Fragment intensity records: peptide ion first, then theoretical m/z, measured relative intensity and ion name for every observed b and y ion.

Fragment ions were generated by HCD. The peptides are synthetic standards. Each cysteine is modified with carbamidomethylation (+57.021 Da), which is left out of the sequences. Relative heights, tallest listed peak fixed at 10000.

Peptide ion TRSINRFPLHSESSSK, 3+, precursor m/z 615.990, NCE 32
-----
1) 147.113 (Intensität 10000) = y1
2) 234.145 (Intensität 7891) = y2
3) 321.177 (Intensität 3418) = y3
4) 345.188 (Intensität 781) = b3
5) 364.712 (Intensität 5869) = b6^2
6) 381.175 (Intensität 953) = y7^2
7) 408.209 (Intensität 4976) = y4
8) 438.246 (Intensität 1263) = b7^2
9) 537.251 (Intensität 1217) = y5
10) 543.314 (Intensität 2109) = b9^2
11) 559.777 (Intensität 984) = y10^2
12) 572.315 (Intensität 1274) = b5
13) 611.844 (Intensität 5259) = b10^2
14) 624.284 (Intensität 3401) = y6
15) 655.360 (Intensität 1945) = b11^2
16) 719.881 (Intensität 7998) = b12^2
17) 761.342 (Intensität 2457) = y7
18) 763.397 (Intensität 3774) = b13^2
19) 794.908 (Intensität 4126) = y14^2
20) 806.913 (Intensität 5254) = b14^2
21) 850.429 (Intensität 6587) = b15^2
22) 971.479 (Intensität 2142) = y9
-----

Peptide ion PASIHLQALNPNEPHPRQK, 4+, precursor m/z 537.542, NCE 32
-----
1) 147.113 (Intensität 4204) = y1
2) 169.097 (Intensität 5752) = b2
3) 253.640 (Intensität 4070) = b5^2
4) 256.129 (Intensität 1661) = b3
5) 275.171 (Intensität 821) = y2
6) 310.182 (Intensität 1342) = b6^2
7) 333.196 (Intensität 1107) = y5^2
8) 368.197 (Intensität 710) = y9^3
9) 369.213 (Intensität 1639) = b4
10) 374.211 (Intensität 5117) = b7^2
11) 381.722 (Intensität 9868) = y6^2
12) 406.211 (Intensität 754) = y10^3
13) 409.730 (Intensität 5635) = b8^2
14) 506.272 (Intensität 6318) = b5
15) 510.271 (Intensität 2749) = y13^3
16) 523.293 (Intensität 5518) = b10^2
17) 528.325 (Intensität 10000) = y4
18) 551.791 (Intensität 8711) = y9^2
19) 593.652 (Intensität 2847) = y15^3
20) 608.813 (Intensität 3877) = y10^2
21) 619.356 (Intensität 865) = b6
22) 631.346 (Intensität 6460) = y16^3
23) 660.357 (Intensität 5312) = y17^3
24) 665.384 (Intensität 3909) = y5
25) 684.036 (Intensität 8633) = y18^3
26) 693.362 (Intensität 1753) = b13^2
27) 700.873 (Intensität 4492) = y12^2
28) 762.437 (Intensität 7002) = y6
29) 764.903 (Intensität 2183) = y13^2
30) 818.452 (Intensität 1720) = b8
31) 931.536 (Intensität 1309) = b9
32) 1045.579 (Intensität 1394) = b10
33) 1102.575 (Intensität 1743) = y9
-----

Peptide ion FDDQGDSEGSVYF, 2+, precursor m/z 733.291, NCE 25
-----
1) 166.086 (Intensität 3416) = y1
2) 329.150 (Intensität 10000) = y2
3) 506.188 (Intensität 1010) = b4
4) 572.271 (Intensität 728) = y5
5) 678.237 (Intensität 991) = b6
6) 788.346 (Intensität 758) = y7
7) 894.311 (Intensität 786) = b8
8) 1038.365 (Intensität 1676) = b10
9) 1137.433 (Intensität 3152) = b11
10) 1300.496 (Intensität 727) = b12
-----

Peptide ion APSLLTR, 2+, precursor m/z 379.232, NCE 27
-----
1) 169.097 (Intensität 1799) = b2
2) 175.119 (Intensität 845) = y1
3) 251.671 (Intensität 61) = y4^2
4) 256.129 (Intensität 372) = b3
5) 276.167 (Intensität 781) = y2
6) 295.187 (Intensität 35) = y5^2
7) 343.713 (Intensität 10000) = y6^2
8) 369.213 (Intensität 105) = b4
9) 389.251 (Intensität 2820) = y3
10) 502.335 (Intensität 2632) = y4
11) 589.367 (Intensität 9697) = y5
12) 686.420 (Intensität 1368) = y6
-----

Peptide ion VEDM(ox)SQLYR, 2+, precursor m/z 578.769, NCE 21
-----
1) 175.119 (Intensität 1694) = y1
2) 229.118 (Intensität 6323) = b2
3) 338.182 (Intensität 2438) = y2
4) 344.145 (Intensität 1212) = b3
5) 407.200 (Intensität 114) = y6^2
6) 451.266 (Intensität 1700) = y3
7) 464.713 (Intensität 2629) = y7^2
8) 491.181 (Intensität 987) = b4
9) 529.235 (Intensität 1906) = y8^2
10) 666.357 (Intensität 2474) = y5
11) 706.271 (Intensität 528) = b6
12) 813.392 (Intensität 1283) = y6
13) 819.355 (Intensität 876) = b7
14) 928.419 (Intensität 10000) = y7
15) 982.419 (Intensität 686) = b8
16) 1057.462 (Intensität 1528) = y8
-----

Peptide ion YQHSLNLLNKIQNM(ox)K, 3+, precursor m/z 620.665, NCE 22
-----
1) 147.113 (Intensität 290) = y1
2) 292.129 (Intensität 3848) = b2
3) 429.188 (Intensität 1035) = b3
4) 446.239 (Intensität 249) = y7^2
5) 516.220 (Intensität 242) = b4
6) 536.250 (Intensität 389) = y4
7) 606.330 (Intensität 380) = b10^2
8) 649.334 (Intensität 1002) = y5
9) 672.887 (Intensität 767) = y11^2
10) 716.403 (Intensität 2507) = y12^2
11) 726.902 (Intensität 282) = b12^2
12) 777.429 (Intensität 367) = y6
13) 784.932 (Intensität 10000) = y13^2
14) 856.431 (Intensität 820) = b7
15) 857.441 (Intensität 244) = b14^2
16) 891.472 (Intensität 961) = y7
17) 969.515 (Intensität 315) = b8
-----

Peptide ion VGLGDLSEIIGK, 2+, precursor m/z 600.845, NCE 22
-----
1) 147.113 (Intensität 3167) = y1
2) 157.097 (Intensität 1837) = b2
3) 204.134 (Intensität 5112) = y2
4) 270.181 (Intensität 3721) = b3
5) 317.218 (Intensität 2212) = y3
6) 442.230 (Intensität 2356) = b5
7) 522.800 (Intensität 9199) = y10^2
8) 551.311 (Intensität 3682) = y11^2
9) 555.314 (Intensität 1865) = b6
10) 646.377 (Intensität 3943) = y6
11) 759.461 (Intensität 4436) = y7
12) 874.488 (Intensität 3245) = y8
13) 931.509 (Intensität 10000) = y9
14) 997.556 (Intensität 2393) = b10
15) 1101.615 (Intensität 2659) = y11
-----

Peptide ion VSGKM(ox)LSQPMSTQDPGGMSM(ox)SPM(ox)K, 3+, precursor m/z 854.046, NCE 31
-----
1) 147.113 (Intensität 1205) = y1
2) 187.108 (Intensität 1141) = b2
3) 294.148 (Intensität 635) = y2
4) 372.224 (Intensität 941) = b4
5) 391.201 (Intensität 4646) = y3
6) 424.221 (Intensität 1199) = b8^2
7) 472.747 (Intensität 1416) = b9^2
8) 478.233 (Intensität 2491) = y4
9) 519.260 (Intensität 595) = b5
10) 527.722 (Intensität 10000) = y10^2
11) 585.235 (Intensität 674) = y11^2
12) 632.344 (Intensität 2556) = b6
13) 712.300 (Intensität 1405) = y6
14) 719.376 (Intensität 1879) = b7
15) 847.434 (Intensität 9751) = b8
16) 857.351 (Intensität 2737) = y16^2
17) 900.362 (Intensität 1360) = y8
18) 957.384 (Intensität 1720) = y9
19) 1054.437 (Intensität 9707) = y10
20) 1075.527 (Intensität 2000) = b10
21) 1169.464 (Intensität 2703) = y11
22) 1297.522 (Intensität 577) = y12
23) 1398.570 (Intensität 609) = y13
24) 1506.693 (Intensität 878) = b14
-----

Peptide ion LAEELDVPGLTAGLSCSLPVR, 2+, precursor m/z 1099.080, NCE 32
-----
1) 175.119 (Intensität 142) = y1
2) 185.128 (Intensität 321) = b2
3) 314.171 (Intensität 419) = b3
4) 371.240 (Intensität 446) = y3
5) 443.214 (Intensität 726) = b4
6) 484.324 (Intensität 111) = y4
7) 556.298 (Intensität 251) = b5
8) 571.356 (Intensität 101) = y5
9) 671.325 (Intensität 786) = b6
10) 714.387 (Intensität 407) = y14^2
11) 731.387 (Intensität 111) = y6
12) 763.922 (Intensität 89) = y15^2
13) 770.393 (Intensität 297) = b7
14) 818.419 (Intensität 397) = y7
15) 931.503 (Intensität 131) = y8
16) 988.524 (Intensität 490) = y9
17) 1059.562 (Intensität 516) = y10
18) 1160.609 (Intensität 928) = y11
19) 1273.693 (Intensität 161) = y12
20) 1330.715 (Intensität 417) = y13
21) 1427.767 (Intensität 10000) = y14
22) 1526.836 (Intensität 461) = y15
23) 1641.863 (Intensität 542) = y16
24) 1754.947 (Intensität 173) = y17
-----

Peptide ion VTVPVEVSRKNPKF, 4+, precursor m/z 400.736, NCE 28
-----
1) 166.086 (Intensität 598) = y1
2) 196.121 (Intensität 30) = y3^2
3) 201.123 (Intensität 2225) = b2
4) 292.840 (Intensität 35) = y7^3
5) 294.181 (Intensität 225) = y2
6) 300.192 (Intensität 400) = b3
7) 325.863 (Intensität 464) = y8^3
8) 391.234 (Intensität 984) = y3
9) 395.240 (Intensität 58) = y6^2
10) 397.245 (Intensität 1924) = b4
11) 401.900 (Intensität 28) = y10^3
12) 434.251 (Intensität 10000) = y11^3
13) 438.756 (Intensität 2216) = y7^2
14) 467.273 (Intensität 614) = y12^3
15) 488.290 (Intensität 4177) = y8^2
16) 496.313 (Intensität 338) = b5
17) 505.277 (Intensität 190) = y4
18) 552.812 (Intensität 6240) = y9^2
19) 602.346 (Intensität 1895) = y10^2
20) 625.356 (Intensität 105) = b6
21) 633.372 (Intensität 103) = y5
22) 650.872 (Intensität 7495) = y11^2
23) 700.406 (Intensität 58) = y12^2
24) 811.456 (Intensität 62) = b8
25) 876.505 (Intensität 137) = y7
26) 975.573 (Intensität 80) = y8
27) 1104.616 (Intensität 144) = y9
-----

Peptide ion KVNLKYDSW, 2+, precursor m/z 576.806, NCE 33
-----
1) 205.097 (Intensität 8829) = y1
2) 228.171 (Intensität 2259) = b2
3) 292.129 (Intensität 7829) = y2
4) 342.214 (Intensität 931) = b3
5) 431.245 (Intensität 1301) = b7^2
6) 455.298 (Intensität 3307) = b4
7) 474.761 (Intensität 1248) = b8^2
8) 570.219 (Intensität 902) = y4
9) 583.393 (Intensität 3120) = b5
10) 698.314 (Intensität 6451) = y5
11) 746.456 (Intensität 2094) = b6
12) 811.398 (Intensität 2997) = y6
13) 861.483 (Intensität 4103) = b7
14) 925.441 (Intensität 10000) = y7
15) 948.515 (Intensität 2837) = b8
16) 1024.510 (Intensität 6331) = y8
-----

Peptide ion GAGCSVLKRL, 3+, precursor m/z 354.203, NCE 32
-----
1) 129.066 (Intensität 2269) = b2
2) 132.102 (Intensität 171) = y1
3) 186.087 (Intensität 195) = b3
4) 265.195 (Intensität 409) = y4^2
5) 288.203 (Intensität 1439) = y2
6) 314.729 (Intensität 298) = y5^2
7) 358.245 (Intensität 1273) = y6^2
8) 416.298 (Intensität 5034) = y3
9) 438.260 (Intensität 1740) = y7^2
10) 466.771 (Intensität 3115) = y8^2
11) 502.289 (Intensität 75) = y9^2
12) 529.382 (Intensität 7344) = y4
13) 628.450 (Intensität 3870) = y5
14) 715.482 (Intensität 10000) = y6
15) 875.513 (Intensität 76) = y7
-----

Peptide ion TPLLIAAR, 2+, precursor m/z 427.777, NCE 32
-----
1) 175.119 (Intensität 2113) = y1
2) 199.108 (Intensität 2306) = b2
3) 246.156 (Intensität 438) = y2
4) 312.192 (Intensität 1786) = b3
5) 317.193 (Intensität 2041) = y3
6) 377.253 (Intensität 3403) = y7^2
7) 425.276 (Intensität 239) = b4
8) 430.277 (Intensität 6592) = y4
9) 543.361 (Intensität 10000) = y5
10) 656.445 (Intensität 6675) = y6
11) 753.498 (Intensität 1299) = y7
-----